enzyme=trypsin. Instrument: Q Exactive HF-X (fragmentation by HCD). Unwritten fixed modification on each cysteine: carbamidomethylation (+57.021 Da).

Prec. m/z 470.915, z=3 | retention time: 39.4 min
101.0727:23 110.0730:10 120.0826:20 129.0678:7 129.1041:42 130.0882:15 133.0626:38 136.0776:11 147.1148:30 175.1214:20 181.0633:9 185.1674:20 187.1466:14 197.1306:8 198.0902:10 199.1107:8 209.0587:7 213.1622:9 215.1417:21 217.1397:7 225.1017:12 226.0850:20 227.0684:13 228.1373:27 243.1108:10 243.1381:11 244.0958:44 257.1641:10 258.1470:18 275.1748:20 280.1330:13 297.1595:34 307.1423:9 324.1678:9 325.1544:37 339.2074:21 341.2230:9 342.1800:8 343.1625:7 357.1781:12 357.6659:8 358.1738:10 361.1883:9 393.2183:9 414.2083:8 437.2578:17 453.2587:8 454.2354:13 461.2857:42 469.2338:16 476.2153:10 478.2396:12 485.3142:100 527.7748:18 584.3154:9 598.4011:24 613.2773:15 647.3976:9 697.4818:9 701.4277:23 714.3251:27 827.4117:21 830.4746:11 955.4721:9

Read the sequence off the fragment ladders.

The 3+ precursor ion, m/z 470.915, has neutral mass 1409.723 Da.

y-ion ladder, read starting at the C-terminus, from H2O plus a proton (19.018):
y1 175.1214: +156.1036 = R
y 361.1883: +186.0669 = a gap that could be W, or A + D, or E + G
y 476.2153: +115.0270 = D
y 613.2773: +137.0620 = H
y 714.3251: +101.0478 = T
y 827.4117: +113.0866 = L/I
y 955.4721: +128.0604 = Q
From the final y ion to the whole peptide (MH+): 455.26 = a stretch of undetermined residues

The b series is read from the N-terminus and starts from a proton (1.007):
b2 244.0958: +243.0885 = a gap that could be D + Q, or E + N, or G + W
b3 357.1781: +113.0823 = L/I
b5 584.3154: +227.1373 = a gap that could be A + R, or L/I + N, or Q + V

Between the cleavages of b 357.1781 and y 955.4721, by the precursor mass: 99.09 = V

Putting the steps together: <243.0885>LVQLTHD<186.0669>R. This is not a full sequence. L is written for L/I.

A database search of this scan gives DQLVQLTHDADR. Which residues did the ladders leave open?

DQ weighs 243.086, for the gap of 243.0885.
AD weighs 186.064, for the gap of 186.0669.
Peptide mass: 1409.690 Da (calculated).

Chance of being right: 90%
Ions assigned: 101.0727 [imm(Q)] | 110.0730 [imm(H)] | 175.1214 [y(1)] | 226.0850 [b(2)-18] | 227.0684 [b(2)-17] | 244.0958 [b(2)] | 307.1423 [y(5)^2+] | 341.2230 [internal QLV] | 357.1781 [b(3)] | 357.6659 [y(6)^2+] | 361.1883 [y(3)] | 414.2083 [y(7)^2+] | 469.2338 [y(8)-18^2+] | 476.2153 [y(4)] | 478.2396 [y(8)^2+] | 527.7748 [y(9)^2+] | 584.3154 [b(5)] | 613.2773 [y(5)] | 714.3251 [y(6)] | 827.4117 [y(7)] | 955.4721 [y(8)]